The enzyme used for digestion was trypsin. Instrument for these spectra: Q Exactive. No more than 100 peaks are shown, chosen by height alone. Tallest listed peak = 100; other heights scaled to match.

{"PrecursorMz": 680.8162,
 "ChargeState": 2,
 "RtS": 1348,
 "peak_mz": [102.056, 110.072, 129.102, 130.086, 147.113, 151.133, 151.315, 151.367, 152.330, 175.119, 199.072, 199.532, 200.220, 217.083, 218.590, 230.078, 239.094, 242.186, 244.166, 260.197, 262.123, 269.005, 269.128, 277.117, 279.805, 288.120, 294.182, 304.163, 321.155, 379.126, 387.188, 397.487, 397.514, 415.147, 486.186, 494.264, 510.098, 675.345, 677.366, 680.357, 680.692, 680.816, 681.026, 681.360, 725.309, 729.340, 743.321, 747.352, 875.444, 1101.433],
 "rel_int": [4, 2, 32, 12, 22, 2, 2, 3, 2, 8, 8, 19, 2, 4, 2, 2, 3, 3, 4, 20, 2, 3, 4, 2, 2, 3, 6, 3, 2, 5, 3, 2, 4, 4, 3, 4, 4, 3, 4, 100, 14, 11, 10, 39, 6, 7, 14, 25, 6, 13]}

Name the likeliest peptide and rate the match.
[Gln->pyro-Glu]-QSSEAKEQDDLK (0.99)

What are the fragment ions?
147.113 is y1 | 260.197 is y2 | 747.352 is y6 | 875.444 is y7 | 199.072 is b2 | 415.147 is b4 | 486.186 is b5 | 743.321 is b7 | 1101.433 is b10 | 129.102 is y1-H2O | 130.086 is y1-NH3 | 242.186 is y2-H2O | 729.340 is y6-H2O | 725.309 is b7-H2O | 680.816 is prec^2 | 217.083 is int SE | 288.120 is int SEA | 102.056 is immonium E